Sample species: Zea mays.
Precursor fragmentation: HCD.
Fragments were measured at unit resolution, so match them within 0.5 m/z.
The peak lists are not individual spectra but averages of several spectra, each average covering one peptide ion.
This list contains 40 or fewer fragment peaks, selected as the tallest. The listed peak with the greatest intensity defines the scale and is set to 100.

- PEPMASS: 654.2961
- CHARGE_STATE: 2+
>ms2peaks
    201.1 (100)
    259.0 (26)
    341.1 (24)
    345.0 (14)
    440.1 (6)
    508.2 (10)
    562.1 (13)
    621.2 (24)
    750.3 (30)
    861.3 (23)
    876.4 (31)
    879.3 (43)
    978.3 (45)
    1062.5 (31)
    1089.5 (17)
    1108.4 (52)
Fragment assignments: b2 (201.1); y3-H2O (345.0); y7++ (440.1); y5 (621.2); y6 (750.3); y7-H2O (861.3); y7 (879.3); y8 (978.3); y9-H2O (1089.5)
Peptide call: TVEVEEEEESK
Confidence: 0.99
Mods: none
Chemical formula: C53H86N12O26
Share of listed intensity explained: 62%
Cleavages seen: 5 of 10